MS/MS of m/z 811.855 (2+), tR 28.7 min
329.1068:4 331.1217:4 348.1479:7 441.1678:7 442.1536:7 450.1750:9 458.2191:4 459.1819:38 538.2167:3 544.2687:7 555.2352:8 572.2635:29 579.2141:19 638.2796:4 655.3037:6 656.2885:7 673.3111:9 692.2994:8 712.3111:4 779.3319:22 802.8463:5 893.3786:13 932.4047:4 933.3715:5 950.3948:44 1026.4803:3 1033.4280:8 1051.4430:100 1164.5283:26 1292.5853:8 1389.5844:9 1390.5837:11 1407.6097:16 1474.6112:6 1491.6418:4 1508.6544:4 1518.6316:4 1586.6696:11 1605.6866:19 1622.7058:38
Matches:
#1 NTDQITGNSLEC(cam)DR	99%
Calculated monoisotopic mass: 1621.7002 Da
Bonds covered: 11 of 13
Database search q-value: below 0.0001
Precursor neutral mass: 1621.695 Da
Order taken from the database: C12-R14
Fragment ions: 331.1217 b3; 441.1678 b4-18; 442.1536 b4-17; 450.1750 y3; 458.2191 int TDQI; 459.1819 b4; 544.2687 a5; 555.2352 b5-17; 572.2635 b5; 579.2141 y4; 638.2796 y11-17^2; 655.3037 b6-18; 656.2885 b6-17; 673.3111 b6; 692.2994 y5; 779.3319 y6; 802.8463 parent-18^2; 893.3786 y7; 933.3715 y8-17; 950.3948 y8; 1026.4803 b10-18; 1033.4280 y9-18; 1051.4430 y9; 1164.5283 y10; 1292.5853 y11; 1389.5844 y12-18; 1390.5837 y12-17; 1407.6097 y12; 1491.6418 y13-17; 1508.6544 y13; 1622.7058 parent

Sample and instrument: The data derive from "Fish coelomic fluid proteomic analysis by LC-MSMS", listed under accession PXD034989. Protease: trypsin. Spectra from timsTOF Pro.